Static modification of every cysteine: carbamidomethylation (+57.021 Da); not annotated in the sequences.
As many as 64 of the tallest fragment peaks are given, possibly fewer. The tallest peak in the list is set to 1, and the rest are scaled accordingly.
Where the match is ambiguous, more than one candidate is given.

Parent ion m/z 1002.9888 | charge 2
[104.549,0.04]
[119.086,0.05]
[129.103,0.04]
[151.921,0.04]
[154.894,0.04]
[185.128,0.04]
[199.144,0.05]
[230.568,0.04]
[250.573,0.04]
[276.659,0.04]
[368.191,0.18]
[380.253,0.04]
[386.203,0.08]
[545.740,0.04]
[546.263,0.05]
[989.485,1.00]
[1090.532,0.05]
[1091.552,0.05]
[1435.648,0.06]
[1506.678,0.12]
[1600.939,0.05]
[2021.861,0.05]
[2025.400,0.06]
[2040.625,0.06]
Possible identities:
- AINSIADETTPPEFLACR (highly likely, 90%)
Monoisotopic mass: 2003.9622 Da; Precursor mass error: +0.4 ppm; Intensity explained: 66%; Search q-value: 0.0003; Protein: Carbohydrate-binding/sugar hydrolysis domain-containing protein (Tb11.47.0011, Q387B4); Taxon: Trypanosoma brucei; Precursor neutral mass: 2003.963 Da; Stretches of unproven order: A1-I2, N3-S4, D7-T9, P11-R18
Peak annotations:
[104.549,0.04] [unassigned]
[119.086,0.05] [unassigned]
[129.103,0.04] [unassigned]
[151.921,0.04] [unassigned]
[154.894,0.04] [unassigned]
[185.128,0.04] [b2]
[199.144,0.05] [unassigned]
[230.568,0.04] [unassigned]
[250.573,0.04] [unassigned]
[276.659,0.04] [unassigned]
[368.191,0.18] [b4-H2O]
[380.253,0.04] [unassigned]
[386.203,0.08] [b4]
[545.740,0.04] [unassigned]
[546.263,0.05] [unassigned]
[989.485,1.00] [y8]
[1090.532,0.05] [y9]
[1091.552,0.05] [unassigned]
[1435.648,0.06] [y12]
[1506.678,0.12] [y13]
[1600.939,0.05] [unassigned]
[2021.861,0.05] [unassigned]
[2025.400,0.06] [unassigned]
[2040.625,0.06] [unassigned]

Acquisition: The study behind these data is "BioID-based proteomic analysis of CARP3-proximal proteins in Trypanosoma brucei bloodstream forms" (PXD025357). Species sampled: Trypanosoma brucei. Sample conditions: material: cells; time: bloodstream form. Digestion enzyme: trypsin. Which instrument? Q Exactive. Peaks come from MaxQuant's processed lists, in which most multiply charged fragments are given as 1+.